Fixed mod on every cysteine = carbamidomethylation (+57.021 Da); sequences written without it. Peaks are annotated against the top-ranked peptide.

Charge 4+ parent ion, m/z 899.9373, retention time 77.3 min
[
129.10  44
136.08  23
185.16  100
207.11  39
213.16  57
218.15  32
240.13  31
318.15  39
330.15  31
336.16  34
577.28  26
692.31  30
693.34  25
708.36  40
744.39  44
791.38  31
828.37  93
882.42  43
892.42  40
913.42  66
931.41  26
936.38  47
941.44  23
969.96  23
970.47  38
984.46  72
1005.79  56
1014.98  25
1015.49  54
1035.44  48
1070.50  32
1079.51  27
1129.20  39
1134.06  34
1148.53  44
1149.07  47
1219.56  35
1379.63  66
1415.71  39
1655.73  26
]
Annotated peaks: y4 (577.28), y5 (692.31), y7 (936.38), y8 (1035.44), y9 (1148.53), y10 (1219.56), y14 (1655.73), y14^2+ (828.37), y16^2+ (913.42), y17^2+ (969.96), b2 (213.16), a2 (185.16), y17^2+ isotope (970.47)
Top hit: VLLEKPPTPSGGM[+15.9949]STM[+15.9949]IGLPSDHALVEDDECLR [fairly high]
Calculated monoisotopic mass: 3595.7208 Da
Intensity explained: 38%
Bonds covered: 10 of 32
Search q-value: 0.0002
Organism: Pisum sativum
Order not shown by the fragments: V1-L2, L3-M16, G18-L19, P20-H23, E27-D28, E30-R33

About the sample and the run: Sample origin: Lathyrus oleraceus. Recorded for this sample: material: chloroplast membrane fraction; extract: sucrose gradient membrane fraction, in-gel tryptic digest. Protease used: trypsin. The instrument was Orbitrap Eclipse.